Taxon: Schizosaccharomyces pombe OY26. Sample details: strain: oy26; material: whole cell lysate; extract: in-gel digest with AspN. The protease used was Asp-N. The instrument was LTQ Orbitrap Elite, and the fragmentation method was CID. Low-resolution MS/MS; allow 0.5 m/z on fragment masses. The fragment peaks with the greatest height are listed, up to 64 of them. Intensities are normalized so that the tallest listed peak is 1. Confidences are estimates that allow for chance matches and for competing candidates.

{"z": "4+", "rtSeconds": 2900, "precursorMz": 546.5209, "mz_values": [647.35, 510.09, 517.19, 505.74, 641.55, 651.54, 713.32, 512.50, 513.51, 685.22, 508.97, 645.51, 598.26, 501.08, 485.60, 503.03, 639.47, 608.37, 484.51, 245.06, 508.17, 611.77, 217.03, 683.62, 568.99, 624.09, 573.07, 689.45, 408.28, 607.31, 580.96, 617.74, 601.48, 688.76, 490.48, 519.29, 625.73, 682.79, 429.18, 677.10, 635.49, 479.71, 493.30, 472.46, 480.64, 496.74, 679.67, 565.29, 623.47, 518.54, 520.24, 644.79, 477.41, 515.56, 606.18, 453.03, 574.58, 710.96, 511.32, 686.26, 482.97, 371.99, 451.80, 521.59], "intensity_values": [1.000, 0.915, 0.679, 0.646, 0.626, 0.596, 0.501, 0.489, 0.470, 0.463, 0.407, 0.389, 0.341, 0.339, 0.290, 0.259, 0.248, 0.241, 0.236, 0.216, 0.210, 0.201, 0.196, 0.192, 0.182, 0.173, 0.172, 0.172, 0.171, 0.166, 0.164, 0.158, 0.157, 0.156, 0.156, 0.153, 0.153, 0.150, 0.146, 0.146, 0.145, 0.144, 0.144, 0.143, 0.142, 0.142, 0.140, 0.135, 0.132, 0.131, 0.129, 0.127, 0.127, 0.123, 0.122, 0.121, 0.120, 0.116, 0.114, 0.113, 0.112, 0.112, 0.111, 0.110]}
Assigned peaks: y4 490.48, y10^2 598.26, y11^2 +S 641.55, y12^2 +S 685.22, y17^3 647.35, b2 +DE 245.06
Top candidate: DEAKSFHSSAKFQTEKEIT 99%
Formula: C95H147N25O34
Theoretical neutral mass: 2182.0542 Da
Share of listed intensity explained: 18%
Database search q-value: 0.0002
Protein match: Protein transport protein sec31 (sec31, O13637)
Precursor neutral mass: 2182.054 Da
Stretches of unproven order: D1-E2, A3-H7, A10-E15, K16-T19